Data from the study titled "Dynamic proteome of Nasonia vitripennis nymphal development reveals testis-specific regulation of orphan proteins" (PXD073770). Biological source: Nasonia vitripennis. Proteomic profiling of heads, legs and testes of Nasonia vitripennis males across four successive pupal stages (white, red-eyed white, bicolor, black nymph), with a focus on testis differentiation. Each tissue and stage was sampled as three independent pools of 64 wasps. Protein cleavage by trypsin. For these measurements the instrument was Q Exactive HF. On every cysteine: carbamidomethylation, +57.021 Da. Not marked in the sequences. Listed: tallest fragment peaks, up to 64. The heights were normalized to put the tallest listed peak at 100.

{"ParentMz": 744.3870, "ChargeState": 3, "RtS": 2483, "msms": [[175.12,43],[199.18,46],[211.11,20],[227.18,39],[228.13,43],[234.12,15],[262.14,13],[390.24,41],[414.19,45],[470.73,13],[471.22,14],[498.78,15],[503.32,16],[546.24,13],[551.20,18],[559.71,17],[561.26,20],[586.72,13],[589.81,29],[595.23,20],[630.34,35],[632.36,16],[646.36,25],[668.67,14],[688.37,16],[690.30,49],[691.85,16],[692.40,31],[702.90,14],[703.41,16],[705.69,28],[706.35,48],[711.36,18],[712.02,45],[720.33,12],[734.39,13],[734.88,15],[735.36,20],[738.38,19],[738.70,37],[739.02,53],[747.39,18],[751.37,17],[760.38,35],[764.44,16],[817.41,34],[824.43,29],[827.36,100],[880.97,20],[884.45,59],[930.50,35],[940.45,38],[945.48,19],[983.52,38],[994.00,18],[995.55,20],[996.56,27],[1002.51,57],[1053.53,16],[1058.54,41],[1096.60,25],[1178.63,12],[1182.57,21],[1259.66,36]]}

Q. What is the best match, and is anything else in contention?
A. VQNELKHTVEILHEEQER
Estimated confidence: very high

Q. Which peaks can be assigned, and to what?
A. [(175.12, "y1+"), (199.18, "int(IL-CO)"), (211.11, "b2-NH3+"), (227.18, "int(IL)"), (228.13, "b2+"), (414.19, "y6++"), (470.73, "y7++"), (471.22, "b4+"), (561.26, "y4+"), (589.81, "b10++"), (646.36, "b11++"), (668.67, "y16+++"), (690.30, "y5+"), (691.85, "y11++"), (702.90, "b12++"), (711.36, "y17+++"), (738.38, "parent-H2O+++"), (738.70, "parent-NH3+++"), (751.37, "y12-H2O++"), (760.38, "y12++"), (824.43, "y13++"), (827.36, "y6+"), (880.97, "y14++"), (940.45, "y7+"), (945.48, "y15++"), (994.00, "y16-NH3++"), (1002.51, "y16++"), (1053.53, "y8+"), (1182.57, "y9+")]